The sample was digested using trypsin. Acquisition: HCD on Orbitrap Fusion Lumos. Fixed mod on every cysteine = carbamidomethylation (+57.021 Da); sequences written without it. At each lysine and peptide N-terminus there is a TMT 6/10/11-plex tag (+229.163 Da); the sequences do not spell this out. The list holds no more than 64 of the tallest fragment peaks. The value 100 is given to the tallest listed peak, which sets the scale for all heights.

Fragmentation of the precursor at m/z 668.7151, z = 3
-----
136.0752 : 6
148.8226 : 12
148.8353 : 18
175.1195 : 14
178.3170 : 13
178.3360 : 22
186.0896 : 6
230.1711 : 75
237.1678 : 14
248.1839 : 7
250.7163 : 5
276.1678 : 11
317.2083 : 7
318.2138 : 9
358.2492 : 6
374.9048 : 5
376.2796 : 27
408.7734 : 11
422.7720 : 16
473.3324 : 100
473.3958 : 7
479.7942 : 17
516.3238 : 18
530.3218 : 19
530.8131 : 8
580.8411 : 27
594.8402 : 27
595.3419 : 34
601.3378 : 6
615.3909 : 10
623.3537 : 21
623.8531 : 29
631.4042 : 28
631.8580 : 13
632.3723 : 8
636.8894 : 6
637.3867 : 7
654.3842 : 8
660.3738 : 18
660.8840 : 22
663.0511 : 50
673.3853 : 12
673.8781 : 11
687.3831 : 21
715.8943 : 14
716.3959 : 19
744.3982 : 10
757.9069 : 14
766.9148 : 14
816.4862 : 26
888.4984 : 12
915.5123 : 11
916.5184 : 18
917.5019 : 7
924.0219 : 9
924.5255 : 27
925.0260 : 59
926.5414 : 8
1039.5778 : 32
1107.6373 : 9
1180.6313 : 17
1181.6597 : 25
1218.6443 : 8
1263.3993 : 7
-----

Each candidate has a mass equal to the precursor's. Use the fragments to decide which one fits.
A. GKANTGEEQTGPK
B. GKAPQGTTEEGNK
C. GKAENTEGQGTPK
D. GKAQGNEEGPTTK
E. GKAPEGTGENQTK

The answer is GKAENTEGQGTPK, option C.

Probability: 99%
Annotation: intact tag (230.1711), y2(2+) (237.1678), b3(2+) (358.2492), y1 (376.2796), b4(2+) (422.7720), y2 (473.3324), b5(2+) (479.7942), b6(2+) (530.3218), b7(2+) (594.8402), b7(2+)+i (595.3419), b8(2+) (623.3537), b8(2+)+i (623.8531), y4 (631.4042), precursor-17(3+) (663.0511), b9(2+) (687.3831), b10(2+) (715.8943), b10(2+)+i (716.3959), b11-17(2+) (757.9069), y6 (816.4862)